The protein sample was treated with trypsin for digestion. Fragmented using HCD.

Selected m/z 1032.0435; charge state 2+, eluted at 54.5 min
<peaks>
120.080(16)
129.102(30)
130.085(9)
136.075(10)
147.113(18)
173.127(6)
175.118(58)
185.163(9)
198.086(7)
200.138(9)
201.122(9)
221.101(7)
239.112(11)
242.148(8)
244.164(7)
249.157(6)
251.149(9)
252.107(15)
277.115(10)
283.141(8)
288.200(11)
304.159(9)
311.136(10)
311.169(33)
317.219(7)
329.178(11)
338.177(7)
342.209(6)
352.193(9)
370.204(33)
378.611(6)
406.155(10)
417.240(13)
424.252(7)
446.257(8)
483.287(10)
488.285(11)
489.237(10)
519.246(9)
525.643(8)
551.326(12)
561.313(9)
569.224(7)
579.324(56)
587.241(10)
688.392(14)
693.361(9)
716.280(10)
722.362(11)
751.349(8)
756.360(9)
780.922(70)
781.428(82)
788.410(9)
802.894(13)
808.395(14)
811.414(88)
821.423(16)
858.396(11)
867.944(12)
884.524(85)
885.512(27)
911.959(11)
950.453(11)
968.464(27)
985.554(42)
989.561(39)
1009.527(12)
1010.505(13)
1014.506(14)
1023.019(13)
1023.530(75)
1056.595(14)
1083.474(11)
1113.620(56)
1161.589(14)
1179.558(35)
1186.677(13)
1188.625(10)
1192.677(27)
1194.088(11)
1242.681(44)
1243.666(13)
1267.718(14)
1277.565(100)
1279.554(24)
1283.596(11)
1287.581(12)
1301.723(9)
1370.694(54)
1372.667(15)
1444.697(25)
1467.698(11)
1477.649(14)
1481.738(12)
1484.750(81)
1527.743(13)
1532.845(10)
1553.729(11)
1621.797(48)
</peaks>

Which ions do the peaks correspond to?
y1 = 175.118 | y2 = 304.159 | y3 = 417.240 | y4 = 488.285 | y6 = 688.392 | y8 = 884.524 | y9 = 985.554 | y10 = 1056.595 | y11 = 1113.620 | y12 = 1242.681 | y13 = 1370.694 | y14 = 1484.750 | y15 = 1621.797 | y15^2 = 811.414 | y16^2 = 867.944 | b3 = 242.148 | b4 = 329.178 | b6 = 579.324 | b7 = 693.361 | b8 = 821.423 | b9 = 950.453 | b12 = 1179.558 | b16^2 = 788.410 | y15-NH3^2 = 802.894 | b4-H2O = 311.169 | b5-H2O = 424.252 | b6-H2O = 561.313 | b15-H2O = 1444.697 | a6 = 551.326 | precursor-H2O^2 = 1023.019 | precursor-NH3^2 = 1023.530 | internal LS-CO = 173.127 | internal LS = 201.122 | internal IH = 251.149 | internal HN = 252.107 | internal SIH = 338.177

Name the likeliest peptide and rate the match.
GALSIHNQEGATPVSLALER (confidence 99%)

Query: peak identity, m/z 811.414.
What appears at m/z 811.414 is y15^2, namely the last 15 residues (HNQEGATPVSLALER), charge 2+.

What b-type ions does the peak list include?
b3, b4, b6, b7, b8, b9, b12 and b16.

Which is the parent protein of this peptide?
A-kinase anchor protein 13 (AKAP13, Q12802), residues 191 to 210.